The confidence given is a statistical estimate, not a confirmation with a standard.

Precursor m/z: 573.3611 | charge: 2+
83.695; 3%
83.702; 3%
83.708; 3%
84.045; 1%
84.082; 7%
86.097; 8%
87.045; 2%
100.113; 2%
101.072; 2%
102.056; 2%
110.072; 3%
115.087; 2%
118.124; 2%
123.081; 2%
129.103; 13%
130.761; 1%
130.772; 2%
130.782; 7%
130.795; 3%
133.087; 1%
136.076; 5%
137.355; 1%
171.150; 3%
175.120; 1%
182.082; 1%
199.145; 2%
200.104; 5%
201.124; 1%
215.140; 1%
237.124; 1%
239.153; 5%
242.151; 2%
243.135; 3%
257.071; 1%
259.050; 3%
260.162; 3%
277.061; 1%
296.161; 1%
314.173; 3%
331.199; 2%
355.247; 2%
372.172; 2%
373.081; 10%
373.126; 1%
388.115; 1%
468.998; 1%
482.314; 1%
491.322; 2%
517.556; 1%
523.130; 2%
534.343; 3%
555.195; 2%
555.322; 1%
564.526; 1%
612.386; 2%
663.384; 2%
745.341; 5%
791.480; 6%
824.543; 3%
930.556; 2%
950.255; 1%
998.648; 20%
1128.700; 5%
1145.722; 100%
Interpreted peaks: prec 1145.722; immonium L/I 86.097; immonium K-NH3 84.082; y(6) 791.480; b(7) 824.543; a(2) 171.150; y(4) 534.343; b(3) 355.247; b(5) 612.386; y(7)-NH3 930.556; b(2) 199.145; y(5) 663.384; immonium E 102.056; immonium E-H2O 84.045; b(8)-NH3++ 482.314
Leading candidate: VVRKEVIRF
Posterior probability: 0.90
Molecular formula: C53H92N16O12 | Calculated monoisotopic mass: 1144.7081 Da | Precursor mass error: -0.4 ppm | Matched intensity: 50% | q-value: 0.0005 | Protein: Sorting nexin-1 (SNX1, Q13596) | Taxon: Homo sapiens | Stretches of unproven order: V6-I7, R8-F9

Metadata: This sample is of Homo sapiens origin. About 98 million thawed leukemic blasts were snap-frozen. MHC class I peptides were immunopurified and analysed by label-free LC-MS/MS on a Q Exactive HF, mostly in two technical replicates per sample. Sample conditions: material: leukemic blasts; clinical group: acute myeloid leukemia; extract: MHC class I peptides. Enzyme field: none; sample not digested. Data acquired on Q Exactive HF.